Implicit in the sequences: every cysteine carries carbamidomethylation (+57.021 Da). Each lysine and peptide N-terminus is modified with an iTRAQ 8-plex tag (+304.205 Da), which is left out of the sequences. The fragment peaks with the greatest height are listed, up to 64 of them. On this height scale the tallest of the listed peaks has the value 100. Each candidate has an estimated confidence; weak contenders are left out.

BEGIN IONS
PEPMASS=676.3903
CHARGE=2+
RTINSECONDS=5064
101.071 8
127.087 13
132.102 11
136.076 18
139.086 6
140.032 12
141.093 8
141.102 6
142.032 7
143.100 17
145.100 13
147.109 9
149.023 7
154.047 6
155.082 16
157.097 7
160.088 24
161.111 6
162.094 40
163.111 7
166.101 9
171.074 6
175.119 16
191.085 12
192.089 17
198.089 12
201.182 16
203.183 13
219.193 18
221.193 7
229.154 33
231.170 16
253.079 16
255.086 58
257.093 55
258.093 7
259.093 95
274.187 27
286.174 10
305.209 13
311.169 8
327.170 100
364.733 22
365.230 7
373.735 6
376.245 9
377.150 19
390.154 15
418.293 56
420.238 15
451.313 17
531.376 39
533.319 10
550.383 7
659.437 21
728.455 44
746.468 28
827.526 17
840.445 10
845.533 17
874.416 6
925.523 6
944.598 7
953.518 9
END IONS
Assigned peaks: 132.102 is y1 | 229.154 is y2 | 286.174 is y3 | 420.238 is b1 | 533.319 is b2 | 840.445 is b5 | 953.518 is b6 | 925.523 is a6 | 136.076 is immonium Y | 305.209 is tag ion
Putative peptide: DLYSGLIGPL - fair, 70%
Neutral mass: 1350.766 Da

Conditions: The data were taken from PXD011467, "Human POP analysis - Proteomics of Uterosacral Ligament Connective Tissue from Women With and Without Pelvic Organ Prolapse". The sample was obtained from Homo sapiens. The study looks for proteins that differ in uterosacral ligament connective tissue between women with pelvic organ prolapse and control women. Tissue from four prolapse patients and four controls was labelled with iTRAQ, and the labelled samples were pooled and analysed together; candidates were checked by western blot. Experimental condition: material: uterosacral ligament connective tissue. The protease used was trypsin. Spectra from Q Exactive.